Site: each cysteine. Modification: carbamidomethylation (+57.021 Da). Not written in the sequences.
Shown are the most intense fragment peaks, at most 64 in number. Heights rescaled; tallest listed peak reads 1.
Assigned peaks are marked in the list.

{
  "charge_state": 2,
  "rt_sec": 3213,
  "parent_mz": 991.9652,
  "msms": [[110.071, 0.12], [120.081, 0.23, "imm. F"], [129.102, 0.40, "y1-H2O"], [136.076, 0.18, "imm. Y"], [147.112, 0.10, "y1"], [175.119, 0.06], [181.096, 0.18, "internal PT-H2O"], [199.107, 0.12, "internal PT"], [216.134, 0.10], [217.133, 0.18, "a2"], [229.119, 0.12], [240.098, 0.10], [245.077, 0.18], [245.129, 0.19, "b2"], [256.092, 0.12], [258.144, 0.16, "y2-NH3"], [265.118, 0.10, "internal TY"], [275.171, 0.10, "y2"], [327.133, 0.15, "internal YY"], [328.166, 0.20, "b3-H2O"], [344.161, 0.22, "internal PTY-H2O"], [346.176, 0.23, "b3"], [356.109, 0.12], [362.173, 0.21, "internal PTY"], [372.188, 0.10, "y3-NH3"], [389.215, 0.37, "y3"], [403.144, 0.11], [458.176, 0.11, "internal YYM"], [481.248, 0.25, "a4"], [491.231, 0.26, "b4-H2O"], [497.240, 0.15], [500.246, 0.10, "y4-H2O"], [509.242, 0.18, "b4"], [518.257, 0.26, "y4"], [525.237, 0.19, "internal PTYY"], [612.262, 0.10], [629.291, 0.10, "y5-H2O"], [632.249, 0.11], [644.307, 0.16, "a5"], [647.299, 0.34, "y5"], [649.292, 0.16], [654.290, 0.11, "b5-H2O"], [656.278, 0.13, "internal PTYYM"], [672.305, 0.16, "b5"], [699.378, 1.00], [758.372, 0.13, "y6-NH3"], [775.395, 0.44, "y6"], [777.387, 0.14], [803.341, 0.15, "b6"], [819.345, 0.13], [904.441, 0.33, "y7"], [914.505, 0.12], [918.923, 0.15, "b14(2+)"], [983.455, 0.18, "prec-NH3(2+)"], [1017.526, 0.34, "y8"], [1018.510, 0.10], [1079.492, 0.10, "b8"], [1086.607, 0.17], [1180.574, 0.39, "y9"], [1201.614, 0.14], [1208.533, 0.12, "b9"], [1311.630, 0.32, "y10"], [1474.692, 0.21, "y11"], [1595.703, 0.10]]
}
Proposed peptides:
1. FPTYYMYLEKEENQK	0.99
Modified residues: none | Elemental formula: C92H131N19O28S | Monoisotopic mass: 1981.9132 Da | Error: +1.4 ppm | Explained intensity: 71% | Backbone bonds with an ion: 13 of 14 | Protein match: Tubby-related protein 3 (TULP3, O75386) | Species: Homo sapiens | Precursor neutral mass: 1981.916 Da

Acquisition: Sample: Homo sapiens. The technique used to fragment the peptides was HCD.